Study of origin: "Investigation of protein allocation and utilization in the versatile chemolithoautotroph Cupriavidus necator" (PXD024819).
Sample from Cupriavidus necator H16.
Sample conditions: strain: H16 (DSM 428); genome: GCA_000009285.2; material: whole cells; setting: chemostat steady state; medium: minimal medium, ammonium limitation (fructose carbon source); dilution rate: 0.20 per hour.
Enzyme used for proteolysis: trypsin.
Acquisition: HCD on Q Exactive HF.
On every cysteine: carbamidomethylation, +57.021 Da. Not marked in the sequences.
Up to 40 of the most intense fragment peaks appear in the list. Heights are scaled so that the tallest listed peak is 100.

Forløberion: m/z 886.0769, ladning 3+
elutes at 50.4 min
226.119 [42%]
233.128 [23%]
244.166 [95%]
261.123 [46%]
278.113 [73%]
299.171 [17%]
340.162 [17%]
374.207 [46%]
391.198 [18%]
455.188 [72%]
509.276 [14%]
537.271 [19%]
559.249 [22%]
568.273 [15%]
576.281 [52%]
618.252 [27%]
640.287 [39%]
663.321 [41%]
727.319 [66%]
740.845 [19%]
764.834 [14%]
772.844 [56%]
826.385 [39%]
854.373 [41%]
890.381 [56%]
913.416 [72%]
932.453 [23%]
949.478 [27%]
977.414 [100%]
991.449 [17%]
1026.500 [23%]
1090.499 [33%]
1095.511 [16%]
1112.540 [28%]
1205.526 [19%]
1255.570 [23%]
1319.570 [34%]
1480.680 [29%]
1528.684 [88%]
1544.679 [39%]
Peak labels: 977.414 is y8 | 278.113 is b2 | 455.188 is int PQND | 913.416 is y8-CH4SO | 727.319 is y6 | 772.844 is y13++ | 890.381 is y7 | 576.281 is b5 | 374.207 is int PYI | 261.123 is int PY | 226.119 is int QP | 854.373 is y14++ | 663.321 is y6-CH4SO | 640.287 is y5 | 826.385 is y7-CH4SO | 1544.679 is y13 | 1319.570 is y11 | 1090.499 is y9 | 1480.680 is y13-CH4SO | 1112.540 is b9 | 949.478 is b8 | 932.453 is b8-NH3 | 1255.570 is y11-CH4SO | 233.128 is int PY-CO | 1026.500 is y9-CH4SO | 559.249 is b5-NH3 | 740.845 is y13-CH4SO++ | 1205.526 is y10 | 537.271 is int PYIY | 391.198 is b3 | 299.171 is int IGQ | 340.162 is int PQN | 1095.511 is b9-NH3 | 568.273 is int PQNDL
Putative IDs:
1) YNIGQPYIYPQNDLSYSGNFM(+15.99)R - 99%
Formula: C120H170N30O37S | Calculated mass: 2655.2064 Da | From protein: Citrate synthase (cisY, Q0K8G2) | Location: 183-204 | Measured neutral mass: 2655.209 Da | Order not shown by the fragments: Y1-N2, G4-Q5, P6-I8, P10-Q11, G18-R22